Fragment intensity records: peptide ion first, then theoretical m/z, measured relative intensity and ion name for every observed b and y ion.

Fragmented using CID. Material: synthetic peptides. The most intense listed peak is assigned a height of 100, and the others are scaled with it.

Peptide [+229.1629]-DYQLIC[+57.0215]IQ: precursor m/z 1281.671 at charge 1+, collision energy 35
508.260	11	b2+
636.319	59	b3+
749.403	85	b4+
862.487	95	b5+
937.481	1	y7+
1022.518	100	b6+
1135.602	72	b7+

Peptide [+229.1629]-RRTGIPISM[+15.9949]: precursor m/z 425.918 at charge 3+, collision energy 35
166.053	12	y1+
253.085	20	y2+
350.724	1	b4++
407.266	9	b5++
455.793	5	b6++
463.222	4	y4+
512.335	100	b7++
542.372	7	b2+
555.851	41	b8++

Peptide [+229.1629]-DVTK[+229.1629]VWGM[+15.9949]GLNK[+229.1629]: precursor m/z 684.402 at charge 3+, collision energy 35
451.789	33	b4++
490.319	33	y2+
501.323	100	b5++
594.363	67	b6++
622.874	67	b7++
660.424	67	y4+
854.005	33	y11++

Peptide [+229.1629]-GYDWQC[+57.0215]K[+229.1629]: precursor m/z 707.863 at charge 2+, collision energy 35
287.192	4	b1+
376.276	7	y1+
450.255	7	b2+
536.306	17	y2+
564.771	6	y6++
565.282	100	b3+
664.365	9	y3+
751.361	6	b4+
850.444	86	y4+
879.420	10	b5+
965.471	8	y5+
1039.450	4	b6+
1128.535	3	y6+

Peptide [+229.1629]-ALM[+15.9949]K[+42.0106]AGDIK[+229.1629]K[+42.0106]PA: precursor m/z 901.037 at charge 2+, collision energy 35
301.207	6	b1+
357.213	3	y3+
414.291	11	b2+
471.795	1	y6++
561.327	3	b3+
714.471	15	y4+
722.934	19	b9++
731.432	12	b4+
802.469	10	b5+
807.986	100	b10++
827.555	48	y5+
856.513	3	b11++
859.491	1	b6+
942.582	5	y6+
974.518	35	b7+
999.604	23	y7+
1070.641	21	y8+
1087.602	7	b8+
1240.746	11	y9+
1387.782	4	y10+
1444.860	4	b9+
1500.866	3	y11+
1614.965	1	b10+

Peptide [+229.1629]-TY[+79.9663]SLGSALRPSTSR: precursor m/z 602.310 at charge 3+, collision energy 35
175.119	6	y1+
262.151	3	y2+
274.145	4	y5++
331.218	5	b1+
352.196	15	y6++
363.199	2	y3+
408.738	17	y7++
444.257	26	y8++
450.231	13	y4+
487.773	31	y9++
516.283	49	y10++
547.283	100	y5+
572.825	5	y11++
574.248	10	b2+
616.341	8	y12++
629.823	31	b9++
661.280	14	b3+
678.350	3	b10++
703.385	4	y6+
721.866	1	b11++
737.856	10	y13++
772.390	2	b12++
774.364	27	b4+
815.906	28	b13++
816.469	26	y7+
831.385	22	b5+
887.506	1	y8+
918.417	3	b6+
974.538	2	y9+
989.454	5	b7+
1031.559	2	y10+
1102.538	8	b8+

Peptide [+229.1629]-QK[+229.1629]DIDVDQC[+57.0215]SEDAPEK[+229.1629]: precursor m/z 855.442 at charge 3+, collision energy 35
376.276	2	y1+
415.760	4	b3++
529.816	5	b5++
579.350	2	b6++
582.774	1	y8++
602.371	9	y3+
636.864	10	b7++
673.408	7	y4+
700.893	2	b8++
780.908	4	b9++
788.435	4	y5+
811.364	3	y12++
824.424	100	b10++
830.514	1	b3+
888.946	4	b11++
917.478	1	y6+
946.459	15	b12++
981.978	7	b13++
1004.510	2	y7+
1272.720	1	b7+
1292.599	2	y9+
1506.694	1	y11+

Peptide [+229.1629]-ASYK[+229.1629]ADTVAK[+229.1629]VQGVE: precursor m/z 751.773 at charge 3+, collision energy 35
301.207	3	b1+
388.239	2	b2+
432.209	1	y4+
454.784	5	b4++
490.302	5	b5++
529.824	2	y8++
531.277	1	y5+
547.816	100	b6++
551.303	3	b3+
598.340	13	b7++
647.874	18	b8++
673.380	3	y11++
683.393	6	b9++
852.009	3	y12++
862.021	11	b10++
888.535	8	y6+
908.561	2	b4+
911.556	11	b11++
933.540	5	y13++
959.572	14	y7+
975.585	10	b12++
977.057	10	y14++
979.598	1	b5+
1004.096	5	b13++
1053.630	2	b14++
1058.641	4	y8+
1094.625	3	b6+
1159.688	35	y9+
1274.715	2	y10+
1294.741	1	b8+
1345.752	4	y11+

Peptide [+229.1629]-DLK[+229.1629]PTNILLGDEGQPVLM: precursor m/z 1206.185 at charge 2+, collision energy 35
345.197	1	b1+
458.281	1	b2+
459.264	6	y4+
733.971	14	b9++
762.482	2	b10++
815.539	17	b3+
819.995	35	b11++
884.516	16	b12++
912.592	6	b4+
945.435	2	y9+
977.548	100	y16++
1013.640	2	b5+
1025.583	8	b15++
1058.519	2	y10+
1075.117	49	b16++
1127.682	5	b6+
1131.659	28	b17++
1171.603	1	y11+
1240.767	9	b7+
1353.851	13	b8+
1466.935	17	b9+
1523.956	3	b10+
1596.830	3	y15+
1638.983	8	b11+
1768.026	3	b12+
1825.047	2	b13+
1953.106	15	b14+
1954.088	11	y16+

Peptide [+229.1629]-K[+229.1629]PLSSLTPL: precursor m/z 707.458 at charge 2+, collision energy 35
229.155	5	y2+
330.202	2	y3+
486.318	3	b5++
542.860	11	b6++
587.428	6	b1+
593.384	100	b7++
641.910	2	b8++
827.487	2	y8+
1084.713	4	b6+
1185.761	15	b7+